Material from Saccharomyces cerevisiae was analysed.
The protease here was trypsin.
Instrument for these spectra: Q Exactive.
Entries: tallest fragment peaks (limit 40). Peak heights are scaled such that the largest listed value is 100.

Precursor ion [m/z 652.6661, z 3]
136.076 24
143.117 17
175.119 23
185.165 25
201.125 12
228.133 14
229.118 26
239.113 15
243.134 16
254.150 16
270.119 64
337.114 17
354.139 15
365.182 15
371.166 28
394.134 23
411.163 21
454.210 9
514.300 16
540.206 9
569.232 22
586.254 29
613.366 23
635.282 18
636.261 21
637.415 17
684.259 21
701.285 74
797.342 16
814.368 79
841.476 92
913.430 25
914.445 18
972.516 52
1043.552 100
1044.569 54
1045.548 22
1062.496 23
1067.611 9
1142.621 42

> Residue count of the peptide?
18 residues long.

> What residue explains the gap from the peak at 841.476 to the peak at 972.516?
Peak-to-peak difference 131.040; matches methionine (M), residue mass 131.040.

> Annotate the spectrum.
270.119 -> y(2) +HN, 371.166 -> y(3) +T, 586.254 -> y(5) +NT, 701.285 -> y(6) +D, 814.368 -> y(7) +I, 913.430 -> y(8) +V, 914.445 -> y(17)++, 514.300 -> b(5), 613.366 -> b(6) +V, 841.476 -> b(8) +LD, 972.516 -> b(9) +M, 1043.552 -> b(10) +A, 1142.621 -> b(11) +V, 354.139 -> y(3)-NH3, 569.232 -> y(5)-NH3, 684.259 -> y(6)-NH3, 797.342 -> y(7)-NH3, 201.125 -> TV internal, 228.133 -> VQ internal, 229.118 -> LD internal, 239.113 -> TH internal

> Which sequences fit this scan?
KGTVQVLDMAVIDNTTHN (0.99)